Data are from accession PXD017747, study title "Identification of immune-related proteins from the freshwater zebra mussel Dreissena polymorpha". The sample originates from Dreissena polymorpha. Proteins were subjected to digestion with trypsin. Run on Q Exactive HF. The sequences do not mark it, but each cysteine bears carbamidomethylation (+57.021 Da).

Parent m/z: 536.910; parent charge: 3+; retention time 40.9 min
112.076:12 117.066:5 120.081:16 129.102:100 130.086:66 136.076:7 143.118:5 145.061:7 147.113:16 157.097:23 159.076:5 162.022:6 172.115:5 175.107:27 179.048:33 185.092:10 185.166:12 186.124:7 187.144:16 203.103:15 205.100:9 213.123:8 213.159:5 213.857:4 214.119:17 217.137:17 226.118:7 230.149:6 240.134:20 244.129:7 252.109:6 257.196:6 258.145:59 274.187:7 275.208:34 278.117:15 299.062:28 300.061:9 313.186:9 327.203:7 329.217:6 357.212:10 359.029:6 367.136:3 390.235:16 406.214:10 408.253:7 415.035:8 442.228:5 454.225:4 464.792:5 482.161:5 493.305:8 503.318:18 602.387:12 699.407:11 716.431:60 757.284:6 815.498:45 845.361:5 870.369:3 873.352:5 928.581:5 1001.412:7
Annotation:
- 179.048: y1
- 278.117: y2
- 406.214: y3
- 203.103: b2
- 185.092: b2-H2O
- 175.107: a2
- 120.081: F immonium
Candidate: TTMINHDDFQKVC
Match probability: 0.90
Modified residues: only the fixed ones | Molecular formula: C67H105N19O23S2 | Intensity explained: 13% | Backbone bonds with an ion: 4 of 12 | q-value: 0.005 | Organism: Dreissena polymorpha | Observed mass: 1607.708 Da